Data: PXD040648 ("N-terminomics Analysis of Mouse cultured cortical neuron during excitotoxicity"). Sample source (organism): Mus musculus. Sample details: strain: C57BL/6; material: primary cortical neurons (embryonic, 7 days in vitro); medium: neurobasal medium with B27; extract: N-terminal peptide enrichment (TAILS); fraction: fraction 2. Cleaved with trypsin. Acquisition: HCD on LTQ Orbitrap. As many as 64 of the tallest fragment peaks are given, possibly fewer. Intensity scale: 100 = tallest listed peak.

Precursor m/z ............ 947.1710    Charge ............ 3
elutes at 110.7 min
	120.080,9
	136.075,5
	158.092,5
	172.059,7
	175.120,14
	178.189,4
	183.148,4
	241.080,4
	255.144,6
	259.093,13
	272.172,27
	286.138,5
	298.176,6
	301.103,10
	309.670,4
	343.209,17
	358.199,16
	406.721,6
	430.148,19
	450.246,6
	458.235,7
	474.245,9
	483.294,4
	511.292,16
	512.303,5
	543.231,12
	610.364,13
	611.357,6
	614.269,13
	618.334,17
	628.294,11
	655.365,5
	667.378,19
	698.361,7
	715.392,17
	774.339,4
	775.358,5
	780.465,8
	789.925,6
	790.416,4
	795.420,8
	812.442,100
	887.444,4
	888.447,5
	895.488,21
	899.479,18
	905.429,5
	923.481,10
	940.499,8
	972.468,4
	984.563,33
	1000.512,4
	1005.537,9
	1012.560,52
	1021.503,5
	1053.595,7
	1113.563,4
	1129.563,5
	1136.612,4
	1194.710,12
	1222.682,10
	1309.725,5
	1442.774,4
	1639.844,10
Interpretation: [Acetyl]-AALGRPFSGLPLSGSADFLQPPPAFAGR
Chance of being right: 99%
Modified residues: acetylation on the N-terminus | Elemental formula: C131H199N35O36 | Monoisotopic mass: 2838.4817 Da | Explained intensity: 55% | Bonds covered: 14 of 27 | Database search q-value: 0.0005 | Protein's organism: Mus musculus
Peaks accounted for:
	120.080,9 (F immonium)
	136.075,5 (?)
	158.092,5 (y1-NH3)
	172.059,7 (?)
	175.120,14 (y1)
	178.189,4 (?)
	183.148,4 (?)
	241.080,4 (?)
	255.144,6 (?)
	259.093,13 (?)
	272.172,27 (?)
	286.138,5 (?)
	298.176,6 (b3)
	301.103,10 (?)
	309.670,4 (y6++)
	343.209,17 (?)
	358.199,16 (y7++)
	406.721,6 (y8++)
	430.148,19 (?)
	450.246,6 (y4)
	458.235,7 (?)
	474.245,9 (?)
	483.294,4 (?)
	511.292,16 (b5)
	512.303,5 (?)
	543.231,12 (?)
	610.364,13 (?)
	611.357,6 (?)
	614.269,13 (?)
	618.334,17 (y6)
	628.294,11 (?)
	655.365,5 (b13++)
	667.378,19 (?)
	698.361,7 (y7-NH3)
	715.392,17 (y7)
	774.339,4 (?)
	775.358,5 (?)
	780.465,8 (?)
	789.925,6 (?)
	790.416,4 (?)
	795.420,8 (y8-NH3)
	812.442,100 (y8)
	887.444,4 (?)
	888.447,5 (?)
	895.488,21 (?)
	899.479,18 (b9)
	905.429,5 (?)
	923.481,10 (y9-NH3)
	940.499,8 (y9)
	972.468,4 (?)
	984.563,33 (a10)
	1000.512,4 (?)
	1005.537,9 (b20-H2O++)
	1012.560,52 (b10)
	1021.503,5 (?)
	1053.595,7 (y10)
	1113.563,4 (?)
	1129.563,5 (?)
	1136.612,4 (?)
	1194.710,12 (?)
	1222.682,10 (b12)
	1309.725,5 (b13)
	1442.774,4 (?)
	1639.844,10 (b17)